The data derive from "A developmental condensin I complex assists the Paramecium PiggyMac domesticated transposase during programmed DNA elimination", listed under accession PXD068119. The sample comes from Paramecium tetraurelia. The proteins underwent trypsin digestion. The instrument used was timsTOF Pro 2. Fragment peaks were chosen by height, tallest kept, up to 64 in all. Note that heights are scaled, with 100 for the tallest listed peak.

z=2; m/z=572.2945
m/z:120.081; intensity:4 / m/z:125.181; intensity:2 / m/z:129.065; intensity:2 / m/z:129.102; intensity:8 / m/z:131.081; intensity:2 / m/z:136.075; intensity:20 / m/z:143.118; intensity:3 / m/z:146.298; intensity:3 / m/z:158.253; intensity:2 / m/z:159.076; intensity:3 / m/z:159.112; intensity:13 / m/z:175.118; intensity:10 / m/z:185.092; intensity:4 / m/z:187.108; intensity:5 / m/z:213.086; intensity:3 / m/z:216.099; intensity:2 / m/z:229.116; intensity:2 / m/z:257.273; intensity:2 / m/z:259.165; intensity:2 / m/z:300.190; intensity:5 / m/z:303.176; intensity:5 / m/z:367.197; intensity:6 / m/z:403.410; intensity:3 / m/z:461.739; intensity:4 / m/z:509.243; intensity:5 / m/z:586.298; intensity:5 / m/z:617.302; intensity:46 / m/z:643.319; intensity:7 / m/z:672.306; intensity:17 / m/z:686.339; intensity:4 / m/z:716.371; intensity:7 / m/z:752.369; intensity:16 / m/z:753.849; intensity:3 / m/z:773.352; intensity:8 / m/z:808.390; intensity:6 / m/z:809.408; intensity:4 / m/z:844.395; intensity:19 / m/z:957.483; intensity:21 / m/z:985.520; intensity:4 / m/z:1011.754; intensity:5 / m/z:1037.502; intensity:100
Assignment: SVLATYGNYR (confidence 99%)
Modified residues: none; Formula: C51H78N14O16; Mass error: +2.1 ppm; Bond coverage: 6 of 9; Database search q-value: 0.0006; Observed mass: 1142.574 Da
Assignments: 136.075 imm. Y, 159.112 a2, 175.118 y1, 187.108 b2, 300.190 b3, 509.243 y4, 672.306 y5, 773.352 y6, 844.395 y7, 957.483 y8